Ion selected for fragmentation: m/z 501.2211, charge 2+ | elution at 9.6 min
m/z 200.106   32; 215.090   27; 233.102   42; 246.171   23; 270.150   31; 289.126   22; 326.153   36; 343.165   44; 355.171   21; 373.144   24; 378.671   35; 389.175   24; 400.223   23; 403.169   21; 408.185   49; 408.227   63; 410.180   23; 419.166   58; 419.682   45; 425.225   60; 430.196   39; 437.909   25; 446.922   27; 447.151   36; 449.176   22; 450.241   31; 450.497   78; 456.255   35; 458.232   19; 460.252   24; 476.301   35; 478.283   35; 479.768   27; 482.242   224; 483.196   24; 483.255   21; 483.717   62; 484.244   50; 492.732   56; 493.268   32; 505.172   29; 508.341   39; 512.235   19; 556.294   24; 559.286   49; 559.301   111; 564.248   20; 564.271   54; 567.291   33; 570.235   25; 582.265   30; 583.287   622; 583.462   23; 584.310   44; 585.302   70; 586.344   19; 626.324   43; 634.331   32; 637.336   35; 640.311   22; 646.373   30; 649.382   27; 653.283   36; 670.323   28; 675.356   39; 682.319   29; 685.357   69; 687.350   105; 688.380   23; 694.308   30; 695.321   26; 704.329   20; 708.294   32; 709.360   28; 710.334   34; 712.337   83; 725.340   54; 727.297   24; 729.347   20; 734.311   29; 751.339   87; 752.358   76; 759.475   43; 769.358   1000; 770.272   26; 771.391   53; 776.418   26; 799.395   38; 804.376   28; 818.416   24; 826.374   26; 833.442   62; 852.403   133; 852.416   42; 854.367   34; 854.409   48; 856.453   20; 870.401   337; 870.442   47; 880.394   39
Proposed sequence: MTGETGSYR (confident, 99%)
Modifications: none | Molecular formula: C40H64N12O16S | Calculated monoisotopic mass: 1000.4284 Da | Precursor mass error: -0.7 ppm | Matched intensity: 46% | Protein: Serine/threonine-protein kinase VIK (VIK, Q9XI87) | Organism: Arabidopsis thaliana | Measured neutral mass: 1000.428 Da
Identified fragments:
- b2-H2O, 215.09
- b2, 233.10
- internal TGET, 389.18
- b4, 419.17
- y3, 425.23
- y4, 482.24
- y5, 583.29
- y6, 712.34
- y7-H2O, 751.34
- y7, 769.36
- y8-H2O, 852.40
- y8, 870.40

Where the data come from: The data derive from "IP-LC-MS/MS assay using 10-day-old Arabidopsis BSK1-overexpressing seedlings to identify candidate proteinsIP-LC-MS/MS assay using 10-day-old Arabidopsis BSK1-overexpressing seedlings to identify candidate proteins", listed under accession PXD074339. Species of origin: Arabidopsis thaliana. The protease here was trypsin. Mass spectrometer timsTOF Pro, fragmentation CID.